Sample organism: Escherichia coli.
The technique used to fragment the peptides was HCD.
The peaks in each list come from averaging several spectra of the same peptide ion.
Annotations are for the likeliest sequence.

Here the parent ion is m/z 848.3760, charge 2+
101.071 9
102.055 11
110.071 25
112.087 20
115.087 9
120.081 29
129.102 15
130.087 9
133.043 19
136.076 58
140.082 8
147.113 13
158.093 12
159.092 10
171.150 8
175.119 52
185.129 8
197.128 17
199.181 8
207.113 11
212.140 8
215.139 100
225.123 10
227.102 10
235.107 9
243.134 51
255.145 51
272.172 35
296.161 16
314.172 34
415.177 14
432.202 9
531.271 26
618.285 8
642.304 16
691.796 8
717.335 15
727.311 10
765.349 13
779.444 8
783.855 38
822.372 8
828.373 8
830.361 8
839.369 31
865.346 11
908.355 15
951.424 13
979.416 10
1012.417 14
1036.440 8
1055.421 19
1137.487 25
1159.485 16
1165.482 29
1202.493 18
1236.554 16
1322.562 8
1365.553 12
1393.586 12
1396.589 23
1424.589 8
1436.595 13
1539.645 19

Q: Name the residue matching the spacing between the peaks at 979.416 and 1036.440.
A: That is a gap of 57.024, so it matches glycine (G) (residue mass 57.021).

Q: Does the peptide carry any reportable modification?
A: Yes. To report: a sodium ion in place of a proton on E8 and carbamidomethylation on C12.

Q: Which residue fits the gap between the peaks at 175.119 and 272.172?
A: They sit 97.053 apart, and that matches proline (P) (residue mass 97.053).

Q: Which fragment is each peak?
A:
y1: 175.12
y2: 272.17
y3: 432.20
y4: 531.27
y6: 717.34
y11++: 691.80
y12++: 727.31
y13++: 783.86
b2: 243.13
b3: 314.17
b8: 979.42
b9: 1036.44
b10: 1165.48
b12: 1424.59
y1-NH3: 158.09
y2-NH3: 255.15
y3-NH3: 415.18
y5-H2O: 642.30
y8-NH3: 908.36
y9-NH3: 1055.42
y10-NH3: 1202.49
y11-NH3: 1365.55
y12-NH3: 1436.60
b2-H2O: 225.12
b3-H2O: 296.16
a1: 102.06
a2: 215.14
a8: 951.42
a10: 1137.49
a12: 1396.59
parent-H2O++: 839.37
internal IA: 185.13
internal AY-CO: 207.11
internal AY: 235.11
imm(R-NH3): 112.09
imm(F): 120.08
imm(C(cam)): 133.04
imm(Y): 136.08

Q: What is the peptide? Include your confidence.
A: EIAYFFGEGEVC(cam)PR + a sodium ion in place of a proton (+21.982 Da) (site open) [very strong, 99%]